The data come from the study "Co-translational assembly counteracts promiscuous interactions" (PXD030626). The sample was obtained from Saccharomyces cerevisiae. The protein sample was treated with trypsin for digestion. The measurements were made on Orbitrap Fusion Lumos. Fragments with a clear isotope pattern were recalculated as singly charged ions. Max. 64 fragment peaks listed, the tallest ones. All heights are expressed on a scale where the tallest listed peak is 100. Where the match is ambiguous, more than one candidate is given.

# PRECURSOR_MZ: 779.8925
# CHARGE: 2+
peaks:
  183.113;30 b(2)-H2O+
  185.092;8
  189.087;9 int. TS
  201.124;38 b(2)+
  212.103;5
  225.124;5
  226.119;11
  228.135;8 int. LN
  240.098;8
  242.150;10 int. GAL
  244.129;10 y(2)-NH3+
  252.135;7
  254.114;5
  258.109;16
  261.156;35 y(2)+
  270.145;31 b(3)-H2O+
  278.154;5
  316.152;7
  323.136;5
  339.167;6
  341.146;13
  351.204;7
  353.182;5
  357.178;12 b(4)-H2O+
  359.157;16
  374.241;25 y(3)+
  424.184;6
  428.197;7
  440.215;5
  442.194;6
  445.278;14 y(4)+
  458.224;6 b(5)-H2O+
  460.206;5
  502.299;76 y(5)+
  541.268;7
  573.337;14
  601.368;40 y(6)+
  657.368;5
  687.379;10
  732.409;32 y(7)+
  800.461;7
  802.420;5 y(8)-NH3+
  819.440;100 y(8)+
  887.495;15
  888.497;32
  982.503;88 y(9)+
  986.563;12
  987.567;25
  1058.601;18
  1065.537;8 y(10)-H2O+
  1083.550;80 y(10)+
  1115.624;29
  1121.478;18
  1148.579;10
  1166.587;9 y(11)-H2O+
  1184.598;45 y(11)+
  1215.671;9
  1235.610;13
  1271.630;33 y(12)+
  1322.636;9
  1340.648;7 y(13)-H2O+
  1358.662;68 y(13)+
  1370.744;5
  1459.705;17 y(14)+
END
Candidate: VTSSTTYSMVGALNK
Estimated confidence: 99%
Elemental formula: C66H111N17O24S | Calculated monoisotopic mass: 1557.7709 Da | Error: -0.3 ppm | Cleavages seen: 13 of 14 | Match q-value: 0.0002 | Observed mass: 1557.770 Da